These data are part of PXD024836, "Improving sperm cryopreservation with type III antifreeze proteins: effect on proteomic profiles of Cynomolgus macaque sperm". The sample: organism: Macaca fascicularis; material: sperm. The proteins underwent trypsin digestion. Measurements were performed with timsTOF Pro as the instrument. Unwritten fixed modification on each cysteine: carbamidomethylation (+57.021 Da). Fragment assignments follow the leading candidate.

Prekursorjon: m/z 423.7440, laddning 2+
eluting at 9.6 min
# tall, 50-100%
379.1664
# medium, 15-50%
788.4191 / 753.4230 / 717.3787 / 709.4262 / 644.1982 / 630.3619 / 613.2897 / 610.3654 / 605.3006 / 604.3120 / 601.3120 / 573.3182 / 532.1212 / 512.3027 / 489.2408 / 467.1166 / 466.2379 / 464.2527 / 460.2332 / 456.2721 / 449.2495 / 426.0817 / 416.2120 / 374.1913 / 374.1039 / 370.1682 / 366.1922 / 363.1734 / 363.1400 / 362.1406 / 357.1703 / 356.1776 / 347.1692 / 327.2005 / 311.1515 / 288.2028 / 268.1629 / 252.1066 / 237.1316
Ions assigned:
* 237.1316 = b2
* 356.1776 = b3-H2O
* 374.1913 = b3
* 456.2721 = y4-NH3
* 573.3182 = a5
* 601.3120 = b5
* 610.3654 = y5
* 709.4262 = y6
Peptide call: HVHNLVK, probability 95%
Modifications: none
Intensity explained: 24%
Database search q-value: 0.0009